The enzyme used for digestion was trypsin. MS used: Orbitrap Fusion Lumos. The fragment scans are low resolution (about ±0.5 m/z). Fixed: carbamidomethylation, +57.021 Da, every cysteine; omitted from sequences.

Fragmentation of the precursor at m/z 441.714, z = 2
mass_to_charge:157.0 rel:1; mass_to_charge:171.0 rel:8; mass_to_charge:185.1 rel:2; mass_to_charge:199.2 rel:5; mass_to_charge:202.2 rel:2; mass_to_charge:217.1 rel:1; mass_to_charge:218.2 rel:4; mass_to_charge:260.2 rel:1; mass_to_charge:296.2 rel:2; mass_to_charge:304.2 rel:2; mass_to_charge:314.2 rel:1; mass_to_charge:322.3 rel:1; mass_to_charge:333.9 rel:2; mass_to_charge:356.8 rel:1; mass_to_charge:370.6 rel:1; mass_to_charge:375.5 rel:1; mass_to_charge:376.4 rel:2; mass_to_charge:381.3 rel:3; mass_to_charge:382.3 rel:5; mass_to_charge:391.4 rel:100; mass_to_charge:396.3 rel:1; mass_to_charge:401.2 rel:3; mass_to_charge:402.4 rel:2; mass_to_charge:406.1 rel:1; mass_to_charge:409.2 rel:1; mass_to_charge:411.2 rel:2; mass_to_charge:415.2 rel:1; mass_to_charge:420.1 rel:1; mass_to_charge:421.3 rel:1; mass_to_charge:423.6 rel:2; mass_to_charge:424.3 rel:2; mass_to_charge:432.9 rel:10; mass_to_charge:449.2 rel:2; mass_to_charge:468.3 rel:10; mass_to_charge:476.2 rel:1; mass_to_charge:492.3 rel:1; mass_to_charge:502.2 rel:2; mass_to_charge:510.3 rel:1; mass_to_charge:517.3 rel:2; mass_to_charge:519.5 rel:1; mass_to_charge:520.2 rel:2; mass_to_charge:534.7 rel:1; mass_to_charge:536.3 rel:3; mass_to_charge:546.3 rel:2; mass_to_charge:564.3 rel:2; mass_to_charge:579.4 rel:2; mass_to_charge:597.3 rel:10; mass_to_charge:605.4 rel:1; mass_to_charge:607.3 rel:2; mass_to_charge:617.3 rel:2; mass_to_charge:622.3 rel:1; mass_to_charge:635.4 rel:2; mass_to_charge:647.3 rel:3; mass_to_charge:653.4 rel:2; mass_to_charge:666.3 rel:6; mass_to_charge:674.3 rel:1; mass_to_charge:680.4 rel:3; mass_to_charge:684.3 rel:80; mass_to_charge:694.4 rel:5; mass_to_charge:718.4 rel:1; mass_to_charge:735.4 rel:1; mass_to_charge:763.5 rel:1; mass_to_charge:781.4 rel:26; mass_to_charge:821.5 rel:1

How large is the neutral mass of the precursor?
881.413 Da, where the mass equals 2 times (m/z − 1.00728).

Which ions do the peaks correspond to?
y2 218.2
y3 381.3
y4 468.3
y5 597.3
y6 684.3
y7 781.4
y7++ 391.4
b2 199.2
y5-H2O 579.4
y6-H2O 666.3
b6-H2O 647.3
a2 171.0
precursor-H2O++ 432.9

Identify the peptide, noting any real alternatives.
TPSESYAK
Reliability: 99%

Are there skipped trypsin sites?
No.

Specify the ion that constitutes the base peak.
The ion y7++ accounts for m/z 391.4: the last 7 residues (PSESYAK), charge 2+.